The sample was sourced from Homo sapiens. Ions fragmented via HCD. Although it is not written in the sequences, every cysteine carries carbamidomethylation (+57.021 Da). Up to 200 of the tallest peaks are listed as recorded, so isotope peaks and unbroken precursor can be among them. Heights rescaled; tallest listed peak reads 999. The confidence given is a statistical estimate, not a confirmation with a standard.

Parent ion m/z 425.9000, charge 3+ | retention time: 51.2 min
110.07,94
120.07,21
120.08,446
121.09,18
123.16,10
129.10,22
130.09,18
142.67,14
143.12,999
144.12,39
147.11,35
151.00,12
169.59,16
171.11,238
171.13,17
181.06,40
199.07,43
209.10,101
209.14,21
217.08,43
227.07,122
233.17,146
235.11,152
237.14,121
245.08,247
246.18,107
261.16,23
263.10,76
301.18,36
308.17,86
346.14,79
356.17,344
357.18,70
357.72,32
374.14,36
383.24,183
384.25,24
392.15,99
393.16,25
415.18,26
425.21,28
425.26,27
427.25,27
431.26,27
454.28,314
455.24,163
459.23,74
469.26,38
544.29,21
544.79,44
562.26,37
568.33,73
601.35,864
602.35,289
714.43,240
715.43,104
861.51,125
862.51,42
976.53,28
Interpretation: GLEDFIFAHVK
Probability correct: 99%
Not ruled out: none in contention
Molecular formula: C61H90N14O16
Share of listed intensity explained: 90%
Bond coverage: 9 of 10
Observed mass: 1274.678 Da
Ion assignments:
- 143.12: a2
- 601.35: y5
- 120.08: imm(F)
- 356.17: int. FAH
- 454.28: y4
- 602.35: y5 iso1
- 245.08: int. ED
- 714.43: y6
- 171.11: b2
- 383.24: y3
- 235.11: int. DF-CO
- 233.17: int. FI-CO
- 861.51: y7
- 227.07: int. ED-H2O
- 237.14: int. HV
- 246.18: y2
- 715.43: y6 iso1
- 209.10: int. AH
- 392.15: int. EDF
- 110.07: imm(H)
- 308.17: int. AHV
- 263.10: int. DF
- 357.18: int. FAH iso1
- 217.08: int. ED-CO
- 862.51: y7 iso1
- 144.12: a2 iso1
- 469.26: int. IFAH
- 562.26: b5
- 301.18: y5²⁺
- 374.14: int. EDF-H2O
- 147.11: y1
- 357.72: y6²⁺
- 976.53: y8
- 431.26: y7²⁺
- 415.18: b4
- 393.16: int. EDF iso1
- 384.25: y3 iso1
- 261.16: int. FI
- 129.10: y1-H2O
- 544.29: y9-H2O²⁺
- 209.14: int. HV-CO
- 130.09: y1-NH3
- 121.09: imm(F) iso1